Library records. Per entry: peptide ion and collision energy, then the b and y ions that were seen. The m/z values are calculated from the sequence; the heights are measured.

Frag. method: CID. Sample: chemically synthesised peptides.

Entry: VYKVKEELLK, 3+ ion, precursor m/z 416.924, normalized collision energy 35
147.11	6	y1
187.14	1	y3++
260.20	4	y2
263.14	8	b2
309.70	2	b5++
373.28	4	y3
374.22	4	b6++
380.23	3	y6++
391.23	2	b3
429.77	9	y7++
438.74	1	b7++
490.30	2	b4
493.82	100	y8++
495.29	3	b8++
502.32	5	y4
551.83	14	b9++
575.35	75	y9++
618.40	2	b5
631.37	6	y5
759.46	3	y6
858.53	5	y7

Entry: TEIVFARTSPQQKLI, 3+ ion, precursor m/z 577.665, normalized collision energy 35
231.10	22	b2
344.18	12	b3
363.73	6	y6++
409.23	1	b7++
443.25	6	b4
501.34	6	y4
503.27	5	b9++
535.82	2	y9++
551.80	2	b10++
615.83	1	b11++
629.40	5	y5
644.87	34	y11++
679.86	2	b12++
694.41	51	y12++
726.45	10	y6
743.90	10	b13++
750.95	100	y13++
800.45	33	b14++
815.47	1	y14++
1005.54	2	b9

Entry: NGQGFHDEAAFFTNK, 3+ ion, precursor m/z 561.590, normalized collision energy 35
172.07	1	b2
255.14	3	y4++
261.16	4	y2
300.13	9	b3
328.67	16	y5++
357.15	4	b4
362.20	15	y3
364.19	9	y6++
378.66	3	b7++
399.71	3	y7++
443.18	6	b8++
464.23	4	y8++
478.70	12	b9++
504.22	24	b5
509.27	41	y4
514.22	18	b10++
521.75	4	y9++
587.75	9	b11++
590.28	19	y10++
641.28	3	b6
656.34	41	y5
661.28	9	b12++
663.81	16	y11++
692.32	100	y12++
711.81	9	b13++
727.38	72	y6
756.31	31	b7
768.83	9	b14++
784.86	29	y14++
798.41	9	y7
885.35	1	b8
927.46	1	y8
956.39	4	b9
1027.42	7	b10

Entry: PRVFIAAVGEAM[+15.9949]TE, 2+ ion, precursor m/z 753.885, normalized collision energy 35
249.11	6	y2
254.16	2	b2
353.23	2	b3
378.23	8	b7++
396.14	6	y3
456.28	1	b9++
467.18	7	y4
500.30	8	b4
520.80	2	b10++
556.32	7	b11++
596.22	4	y5
613.38	25	b5
629.83	17	b12++
653.24	27	y6
680.36	58	b13++
684.42	26	b6
705.36	10	y13++
823.35	12	y8
854.52	100	b8
894.39	11	y9
911.55	11	b9
1007.47	5	y10
1040.59	26	b10
1111.63	24	b11
1253.61	1	y12
1258.66	10	b12
1359.71	4	b13